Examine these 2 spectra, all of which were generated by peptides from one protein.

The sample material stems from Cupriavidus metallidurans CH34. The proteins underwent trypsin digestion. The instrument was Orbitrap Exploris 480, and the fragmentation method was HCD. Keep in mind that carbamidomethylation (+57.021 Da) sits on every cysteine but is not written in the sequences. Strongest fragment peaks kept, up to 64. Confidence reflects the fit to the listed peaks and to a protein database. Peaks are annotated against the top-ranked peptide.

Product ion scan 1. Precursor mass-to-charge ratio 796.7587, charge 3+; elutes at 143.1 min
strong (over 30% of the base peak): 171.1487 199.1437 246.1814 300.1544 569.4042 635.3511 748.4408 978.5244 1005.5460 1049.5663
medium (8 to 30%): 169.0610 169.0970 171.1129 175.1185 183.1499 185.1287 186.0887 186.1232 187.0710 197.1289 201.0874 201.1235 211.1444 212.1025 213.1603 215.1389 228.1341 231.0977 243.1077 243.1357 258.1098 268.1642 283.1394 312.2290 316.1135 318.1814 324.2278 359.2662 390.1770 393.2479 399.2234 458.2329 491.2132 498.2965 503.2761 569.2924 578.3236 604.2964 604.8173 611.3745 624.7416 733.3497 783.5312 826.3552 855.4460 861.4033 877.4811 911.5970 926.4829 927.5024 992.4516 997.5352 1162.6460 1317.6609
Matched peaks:
y2	246.1814
y3	393.2479
y3(2+)	197.1289
y5	578.3236
y6	635.3511
y6(2+)	318.1814
y7	748.4408
y8	877.4811
y9	978.5244
y10	1049.5663
y11	1162.6460
b2	199.1437
b3	312.2290
b5	498.2965
b6	611.3745
b8	855.4460
b9	926.4829
b10	997.5352
a2	171.1487
internal LG	171.1129
internal IA	185.1287
internal GQ	186.0887
internal AD	187.0710
internal EA	201.0874
internal VI	213.1603
internal EL-28	215.1389
internal LGG	228.1341
internal TE	231.0977
internal GGQ	243.1077
internal EL	243.1357
internal IAD	300.1544
internal N[+0.9840]EA	316.1135
internal GGQF	390.1770
internal VIAD	399.2234
Matches: {"VVIADLN[+0.9840]EAAGTALATELGGQFVK": "probable, 95%"}

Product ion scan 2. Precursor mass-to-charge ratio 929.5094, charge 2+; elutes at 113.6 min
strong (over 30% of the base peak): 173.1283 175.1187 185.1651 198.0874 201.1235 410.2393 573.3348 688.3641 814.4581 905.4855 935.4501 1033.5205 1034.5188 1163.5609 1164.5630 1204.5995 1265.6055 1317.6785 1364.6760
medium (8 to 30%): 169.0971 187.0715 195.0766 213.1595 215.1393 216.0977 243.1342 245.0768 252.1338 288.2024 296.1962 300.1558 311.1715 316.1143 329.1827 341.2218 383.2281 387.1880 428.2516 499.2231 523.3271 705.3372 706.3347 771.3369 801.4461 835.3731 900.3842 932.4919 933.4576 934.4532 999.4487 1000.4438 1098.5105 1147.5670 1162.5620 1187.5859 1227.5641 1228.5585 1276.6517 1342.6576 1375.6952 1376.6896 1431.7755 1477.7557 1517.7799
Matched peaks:
y1	175.1187
y2	288.2024
y5	573.3348
y6	688.3641
y7	801.4461
y8	932.4919
y9	1033.5205
y10	1147.5670
y11	1204.5995
y12	1317.6785
y14	1517.7799
b2	213.1595
b3	341.2218
b4	428.2516
y11-17	1187.5859
b4-18	410.2393
b5-18	523.3271
a2	185.1651
internal QSI-18	311.1715
internal QSI	329.1827
y9+i	1034.5188
Matches: {"LVQSIIGNTMLN[+0.9840]GEVIR": "confident, 99%"}

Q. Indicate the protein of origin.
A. Short-chain alcohol dehydrogenase/3-hydroxyacyl-CoA dehydrogenase (Rmet_0531, Q1LR09).

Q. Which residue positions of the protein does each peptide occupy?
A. VVIADLNEAAGTALATELGGQFVK (32-55), LVQSIIGNTMLNGEVIR (226-242).

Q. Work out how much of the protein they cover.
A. The peptides cover 41 of the 252 residues, i.e. 16%.